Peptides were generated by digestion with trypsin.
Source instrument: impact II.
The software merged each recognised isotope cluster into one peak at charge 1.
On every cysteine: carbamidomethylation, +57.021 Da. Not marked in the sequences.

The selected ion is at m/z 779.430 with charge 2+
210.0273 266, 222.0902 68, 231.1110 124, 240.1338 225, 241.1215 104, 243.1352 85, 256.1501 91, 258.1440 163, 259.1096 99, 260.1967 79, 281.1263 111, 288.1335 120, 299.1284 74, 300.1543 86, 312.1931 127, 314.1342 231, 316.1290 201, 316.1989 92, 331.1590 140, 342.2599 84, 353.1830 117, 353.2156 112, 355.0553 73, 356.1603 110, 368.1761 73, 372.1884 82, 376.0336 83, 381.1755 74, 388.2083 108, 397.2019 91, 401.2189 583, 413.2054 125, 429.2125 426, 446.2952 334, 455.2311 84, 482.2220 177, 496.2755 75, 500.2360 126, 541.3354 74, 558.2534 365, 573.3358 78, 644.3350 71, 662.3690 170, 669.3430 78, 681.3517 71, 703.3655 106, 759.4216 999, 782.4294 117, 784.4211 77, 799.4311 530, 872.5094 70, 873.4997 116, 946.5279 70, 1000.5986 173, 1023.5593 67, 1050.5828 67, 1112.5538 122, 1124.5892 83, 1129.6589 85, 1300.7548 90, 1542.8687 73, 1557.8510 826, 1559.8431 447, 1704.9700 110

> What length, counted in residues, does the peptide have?
Length: 14 residues.

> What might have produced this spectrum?
(-17.03)-QFGLEKLPTDVSLK - very high

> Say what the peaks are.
{"y2 +LK": 260.1967, "y4 +VS": 446.2952, "y6 +TD": 662.3690, "y7 +P": 759.4216, "y8 +L": 872.5094, "y9 +K": 1000.5986, "b2 +(-17.03)-QF": 259.1096, "b3 +G": 316.1290, "b4 +L": 429.2125, "b5 +E": 558.2534, "b7 +KL": 799.4311, "b10 +PTD": 1112.5538, "a2": 231.1110, "a3": 288.1335, "a4": 401.2189, "p": 1557.8510, "internal GLE": 300.1543, "internal LPT": 312.1931, "internal PTD": 314.1342, "internal PTDVS": 500.2360}